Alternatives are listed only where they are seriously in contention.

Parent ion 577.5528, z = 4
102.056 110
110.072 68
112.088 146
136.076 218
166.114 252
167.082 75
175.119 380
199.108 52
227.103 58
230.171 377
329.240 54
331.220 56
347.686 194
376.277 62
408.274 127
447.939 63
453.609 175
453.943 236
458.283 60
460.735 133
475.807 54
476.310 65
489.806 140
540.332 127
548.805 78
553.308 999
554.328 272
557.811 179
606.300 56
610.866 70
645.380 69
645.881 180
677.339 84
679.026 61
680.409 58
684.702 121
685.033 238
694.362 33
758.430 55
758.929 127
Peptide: (tmt)-VEK(tmt)YEIS(ph)PEAYERR
Certainty: confident
Modified residues: a TMT 6/10/11-plex tag on the N-terminus, a TMT 6/10/11-plex tag on K3 and phosphorylation on S7
Molecular formula: C94[13C]8H162N23[15N]2O33P
Theoretical neutral mass: 2306.1714 Da
Precursor mass error: +4.6 ppm
Share of listed intensity explained: 48%
Bonds covered: 10 of 13
Neutral mass: 2306.182 Da
Order not fixed by the main ion series: P8-E9, A10-E12
Ions assigned:
102.056 110 immonium E
110.072 68 n/a
112.088 146 immonium R-NH3
136.076 218 immonium Y
166.114 252 y2²⁺
167.082 75 n/a
175.119 380 y1
199.108 52 n/a
227.103 58 n/a
230.171 377 whole tag
329.240 54 b1
331.220 56 y2
347.686 194 y5²⁺
376.277 62 n/a
408.274 127 b3²⁺
447.939 63 n/a
453.609 175 n/a
453.943 236 n/a
458.283 60 b2
460.735 133 y7²⁺
475.807 54 n/a
476.310 65 n/a
489.806 140 b4²⁺
540.332 127 n/a
548.805 78 n/a
553.308 999 n/a
554.328 272 b5²⁺
557.811 179 n/a
606.300 56 y4-NH3
610.866 70 b6²⁺
645.380 69 b7-H3PO4²⁺
645.881 180 n/a
677.339 84 y5-NH3
679.026 61 n/a
680.409 58 n/a
684.702 121 n/a
685.033 238 n/a
694.362 33 y5
758.430 55 b9-H3PO4²⁺
758.929 127 n/a

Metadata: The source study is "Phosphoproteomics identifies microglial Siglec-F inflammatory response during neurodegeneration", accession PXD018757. The specimen is from Mus musculus. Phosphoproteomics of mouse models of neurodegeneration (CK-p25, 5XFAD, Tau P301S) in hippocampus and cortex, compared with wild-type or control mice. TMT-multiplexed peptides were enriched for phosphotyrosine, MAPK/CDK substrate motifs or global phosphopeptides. Sample details: method: TMT labelled, phosphopeptide enrichment, LC-MS/MS. Proteins were digested with trypsin. The peptide ions were fragmented by HCD.